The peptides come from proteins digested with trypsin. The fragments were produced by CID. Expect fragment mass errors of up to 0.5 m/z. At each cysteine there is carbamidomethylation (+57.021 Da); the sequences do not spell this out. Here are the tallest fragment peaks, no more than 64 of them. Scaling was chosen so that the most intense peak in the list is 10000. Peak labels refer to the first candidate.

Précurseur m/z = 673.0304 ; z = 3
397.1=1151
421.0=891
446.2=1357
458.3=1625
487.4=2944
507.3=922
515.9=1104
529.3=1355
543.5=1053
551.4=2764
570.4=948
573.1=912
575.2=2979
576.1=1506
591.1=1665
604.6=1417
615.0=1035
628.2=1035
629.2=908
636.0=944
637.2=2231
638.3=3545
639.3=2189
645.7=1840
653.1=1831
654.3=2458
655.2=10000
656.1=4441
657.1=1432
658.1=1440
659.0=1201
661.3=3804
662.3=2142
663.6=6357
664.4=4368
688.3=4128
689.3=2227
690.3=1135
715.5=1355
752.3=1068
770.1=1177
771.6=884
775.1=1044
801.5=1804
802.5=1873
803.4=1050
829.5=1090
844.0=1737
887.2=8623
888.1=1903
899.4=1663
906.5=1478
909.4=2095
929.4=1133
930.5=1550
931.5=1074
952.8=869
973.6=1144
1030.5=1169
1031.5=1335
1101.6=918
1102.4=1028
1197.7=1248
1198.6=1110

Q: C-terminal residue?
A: Arginine, written R.

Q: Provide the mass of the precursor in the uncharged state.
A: Using (m/z − 1.00728) × 3, the mass is 2016.069 Da.

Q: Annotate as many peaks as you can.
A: 458.3 -> y(4) | 487.4 -> y(9)++ | 529.3 -> y(5) | 551.4 -> y(10)++ | 715.5 -> y(13)++ | 829.5 -> y(15)++ | 887.2 -> y(16)++ | 899.4 -> b(8)-NH3 | 952.8 -> y(17)++ | 973.6 -> y(9) | 1101.6 -> y(10)

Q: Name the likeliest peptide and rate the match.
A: LMDDLNTLKPTVFASVPR (0.99)

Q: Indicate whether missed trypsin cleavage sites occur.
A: The peptide contains none.

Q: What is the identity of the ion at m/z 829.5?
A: m/z 829.5 is assigned as y(15)++, that is, the last 15 residues (DLNTLKPTVFASVPR), charge 2+.

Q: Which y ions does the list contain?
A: y4, y5, y9, y10, y13, y15, y16 and y17.